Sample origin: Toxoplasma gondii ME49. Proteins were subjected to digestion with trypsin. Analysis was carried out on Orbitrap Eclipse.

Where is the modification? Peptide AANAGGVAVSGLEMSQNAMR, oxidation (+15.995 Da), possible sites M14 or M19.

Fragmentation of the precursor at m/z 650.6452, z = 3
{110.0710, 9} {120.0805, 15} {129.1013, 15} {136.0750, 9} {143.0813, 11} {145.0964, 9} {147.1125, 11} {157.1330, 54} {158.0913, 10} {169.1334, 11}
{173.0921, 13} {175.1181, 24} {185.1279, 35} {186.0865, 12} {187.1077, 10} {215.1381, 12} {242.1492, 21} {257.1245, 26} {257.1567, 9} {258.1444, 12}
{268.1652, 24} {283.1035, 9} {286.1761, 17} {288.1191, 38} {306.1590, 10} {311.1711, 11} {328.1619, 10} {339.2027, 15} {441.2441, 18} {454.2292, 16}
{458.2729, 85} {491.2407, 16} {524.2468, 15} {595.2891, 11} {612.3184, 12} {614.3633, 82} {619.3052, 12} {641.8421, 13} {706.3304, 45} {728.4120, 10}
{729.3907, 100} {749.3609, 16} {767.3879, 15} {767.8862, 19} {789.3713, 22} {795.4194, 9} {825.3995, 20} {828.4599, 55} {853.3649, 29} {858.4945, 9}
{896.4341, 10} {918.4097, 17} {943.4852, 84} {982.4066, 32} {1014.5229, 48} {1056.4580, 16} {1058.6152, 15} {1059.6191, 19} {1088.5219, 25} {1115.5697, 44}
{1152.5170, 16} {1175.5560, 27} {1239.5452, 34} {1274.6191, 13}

Modification site M14, peptide AANAGGVAVSGLEM[+15.9949]SQNAMR. Localization to M14 is in line with y4+ at 491.2407, y5+ at 619.3052 and y6+ at 706.3304; localization to M19 is not.

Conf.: high, 99%
Explained peaks: {"b2+": 143.0813, "y1-NH3+": 158.0913, "y1+": 175.1181, "internal AGG": 186.0865, "b3+": 257.1245, "internal AVS": 258.1444, "y2+": 306.1590, "b4+": 328.1619, "y4+": 491.2407, "b7-NH3+": 524.2468, "b8-NH3+": 595.2891, "y5+": 619.3052, "y6+": 706.3304, "y7-CH4SO+": 789.3713, "y7+": 853.3649, "y8-CH4SO+": 918.4097, "y8+": 982.4066, "y10-CH4SO+": 1088.5219, "y10+": 1152.5170, "y11+": 1239.5452, "y12-CH4SO+": 1274.6191}
Another precursor seems to contribute: ALTADVDGVPSVR, charge 2, m/z 650.35; its peaks: b2+ 185.1279, b3+ 286.1761, y4+ 458.2729, y6+ 614.3633, y7+ 729.3907, y8+ 828.4599, y9+ 943.4852, y10+ 1014.5229, y11+ 1115.5697